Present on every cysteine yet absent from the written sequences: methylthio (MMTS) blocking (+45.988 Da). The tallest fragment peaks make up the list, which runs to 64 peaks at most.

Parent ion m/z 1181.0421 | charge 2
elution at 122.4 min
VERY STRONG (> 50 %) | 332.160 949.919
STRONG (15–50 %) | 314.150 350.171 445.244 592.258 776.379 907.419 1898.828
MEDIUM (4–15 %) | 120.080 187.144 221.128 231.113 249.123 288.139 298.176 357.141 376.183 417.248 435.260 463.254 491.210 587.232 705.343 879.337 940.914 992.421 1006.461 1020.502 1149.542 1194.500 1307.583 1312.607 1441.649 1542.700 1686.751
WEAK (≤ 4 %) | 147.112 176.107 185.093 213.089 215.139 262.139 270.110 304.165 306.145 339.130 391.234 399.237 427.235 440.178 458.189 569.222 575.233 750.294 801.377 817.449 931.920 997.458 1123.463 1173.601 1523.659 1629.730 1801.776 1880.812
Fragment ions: 332.160 (b3-H2O), 949.919 (y17++), 1898.828 (y17), 350.171 (b3), 592.258 (y5), 445.244 (b4-H2O), 907.419 (y8), 776.379 (y7), 231.113 (b2-H2O), 435.260 (a4), 1006.461 (y18++), 705.343 (y6), 249.123 (b2), 1020.502 (y9), 120.080 (imm F), 1312.607 (y11), 1149.542 (y10), 187.144 (internal-TL-CO), 940.914 (y17-H2O++), 376.183 (y3), 491.210 (y4), 1686.751 (y15), 1542.700 (y13), 463.254 (b4), 221.128 (a2), 587.232 (internal-PDGSTE), 1441.649 (y12), 357.141 (internal-PDGS), 1880.812 (y17-H2O), 213.089 (internal-PD), 1801.776 (y16), 215.139 (internal-TL), 270.110 (internal-PDG), 185.093 (internal-PD-CO), 1629.730 (y14), 262.139 (y2), 147.112 (y1), 458.189 (internal-PDGST), 801.377 (b8-H2O), 997.458 (y18-H2O++), 575.233 (y5-NH3)
Top hit: FTTLPDGSTEYEIMAITDNDK
Estimated confidence: secure
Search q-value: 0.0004; Protein's organism: Heligmosomoides polygyrus; Observed mass: 2360.070 Da

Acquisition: The sample analysed here came from Heligmosomoides polygyrus bakeri. The sample: material: excretory-secretory products; time: L4 stage (6 days post infection). The protease here was trypsin. Instrument for these spectra: LTQ Orbitrap Elite.